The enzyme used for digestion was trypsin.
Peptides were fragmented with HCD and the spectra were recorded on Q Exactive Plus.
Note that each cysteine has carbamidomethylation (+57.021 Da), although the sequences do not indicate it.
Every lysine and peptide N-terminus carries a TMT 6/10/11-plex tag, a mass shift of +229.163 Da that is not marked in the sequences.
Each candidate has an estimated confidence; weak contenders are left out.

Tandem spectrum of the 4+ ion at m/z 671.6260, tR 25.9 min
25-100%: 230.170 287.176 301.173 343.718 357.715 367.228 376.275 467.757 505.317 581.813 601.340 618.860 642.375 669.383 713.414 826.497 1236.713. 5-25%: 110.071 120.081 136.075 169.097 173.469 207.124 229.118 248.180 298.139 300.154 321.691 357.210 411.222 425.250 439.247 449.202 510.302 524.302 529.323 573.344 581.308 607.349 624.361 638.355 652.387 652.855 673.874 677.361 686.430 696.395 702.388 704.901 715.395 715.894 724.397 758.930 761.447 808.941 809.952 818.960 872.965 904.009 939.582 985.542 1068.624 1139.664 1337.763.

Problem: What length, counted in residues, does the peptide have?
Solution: Peptide length = 20 residues.

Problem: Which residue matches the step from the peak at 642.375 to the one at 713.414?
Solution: Measured gap 71.039 versus residue mass 71.037: a match to alanine (A).

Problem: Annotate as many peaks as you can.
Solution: y1 376.275, y2 505.317, y3 642.375, y3++ 321.691, y4 713.414, y4++ 357.210, y5 826.497, y6 939.582, y7 1068.624, y8 1139.664, y9 1236.713, y9++ 618.860, y10 1337.763, y10++ 669.383, y11++ 704.901, y12++ 761.447, y13++ 818.960, y15++ 904.009, y16++ 985.542, b1 367.228, b3 601.340, b3++ 301.173, b4++ 357.715, b5++ 439.247, b6++ 467.757, b7++ 524.302, b8++ 581.813, b9++ 638.355, b10++ 673.874, b11++ 724.397, b14++ 872.965, y3-H2O 624.361, y13-H2O++ 809.952, b11-H2O++ 715.395, a3 573.344, internal-PA 169.097, internal-ID 229.118, internal-PAE 298.139, internal-DLA 300.154, internal-PAEL 411.222, internal-YGID 449.202, immonium H 110.071, immonium Y 136.075, intact tag 230.170, b11-H2O++ M+1 715.894

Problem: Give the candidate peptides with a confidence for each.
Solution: HPHIYGIDLATPAELIAHEK
Probability: 99%

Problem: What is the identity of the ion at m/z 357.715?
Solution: The ion b4++ accounts for m/z 357.715: the first 4 residues (HPHI), charge 2+.

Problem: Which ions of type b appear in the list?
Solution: b1, b3, b4, b5, b6, b7, b8, b9, b10, b11 and b14.

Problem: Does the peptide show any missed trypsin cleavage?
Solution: Missed sites: 0.